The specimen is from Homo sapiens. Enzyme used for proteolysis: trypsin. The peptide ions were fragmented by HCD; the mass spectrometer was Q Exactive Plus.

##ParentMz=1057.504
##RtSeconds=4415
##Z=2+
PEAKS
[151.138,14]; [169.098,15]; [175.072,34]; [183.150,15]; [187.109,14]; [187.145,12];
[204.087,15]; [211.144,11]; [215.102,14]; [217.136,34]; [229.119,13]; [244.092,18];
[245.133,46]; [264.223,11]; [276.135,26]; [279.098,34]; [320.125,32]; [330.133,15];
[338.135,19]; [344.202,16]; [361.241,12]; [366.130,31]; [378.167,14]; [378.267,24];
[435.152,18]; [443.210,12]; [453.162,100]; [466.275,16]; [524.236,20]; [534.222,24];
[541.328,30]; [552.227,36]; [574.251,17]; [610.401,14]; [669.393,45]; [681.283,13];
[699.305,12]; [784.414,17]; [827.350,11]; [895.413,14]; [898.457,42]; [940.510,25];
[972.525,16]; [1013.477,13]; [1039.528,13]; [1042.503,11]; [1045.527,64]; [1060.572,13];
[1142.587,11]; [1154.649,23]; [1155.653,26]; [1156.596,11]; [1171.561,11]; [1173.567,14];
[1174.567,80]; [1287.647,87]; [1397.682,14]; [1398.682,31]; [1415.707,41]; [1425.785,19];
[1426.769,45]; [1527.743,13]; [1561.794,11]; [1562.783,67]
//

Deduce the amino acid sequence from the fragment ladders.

Neutral mass 2112.993 Da (precursor m/z 1057.504, 2+).

From the C-terminus, the y series, with water plus one proton (19.018) as its origin:
y1 151.138: +132.120 = K(+4.03)
y2 264.223: +113.085 = L/I
y3 378.267: +114.044 = N
y4 541.328: +163.061 = Y
y 669.393: +128.065 = perhaps Q, or A + G (order unknown)
y 784.414: +115.021 = D
y 898.457: +114.043 = N
y 1045.527: +147.070 = F
y 1174.567: +129.040 = E
y 1287.647: +113.080 = L/I
y 1415.707: +128.060 = Q
y 1562.783: +147.076 = F
Difference between MH+ and the last y ion: 551.22 = a stretch of undetermined residues

Stepping through the b ions from the N-terminus, beginning from a proton (1.007):
b2 175.072: +174.065 = perhaps A + C, or S + S (order unknown)
b3 338.135: +163.063 = Y
b4 453.162: +115.027 = D
b5 552.227: +99.065 = V
b6 699.305: +147.078 = F
b7 827.350: +128.045 = Q

These steps get as far as <gap 174.065>YDVFQLEFND<gap 128.065>YNLK[+4.0251], leaving the gaps open. L stands for leucine or isoleucine, which have the same mass.

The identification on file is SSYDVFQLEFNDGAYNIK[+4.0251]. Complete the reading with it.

The gap of 174.065 is SS, calculated 174.064.
The gap of 128.065 is GA, calculated 128.059.
Its calculated mass is 2112.994 Da, and the precursor gives 2112.993.

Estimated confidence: 99%
Peak identities: 151.138 -> y1, 175.072 -> b2, 187.109 -> DV-CO internal, 215.102 -> DV internal, 244.092 -> DGA internal, 264.223 -> y2, 276.135 -> FQ internal, 279.098 -> YD internal, 320.125 -> b3-H2O, 338.135 -> b3, 361.241 -> y3-NH3, 366.130 -> SYD internal, 378.167 -> YDV internal, 378.267 -> y3, 435.152 -> b4-H2O, 453.162 -> b4, 524.236 -> a5, 534.222 -> b5-H2O, 541.328 -> y4, 552.227 -> b5, 669.393 -> y6, 681.283 -> b6-H2O, 699.305 -> b6, 784.414 -> y7, 827.350 -> b7, 898.457 -> y8, 1045.527 -> y9, 1174.567 -> y10, 1287.647 -> y11, 1397.682 -> y12-H2O, 1398.682 -> y12-NH3, 1415.707 -> y12, 1562.783 -> y13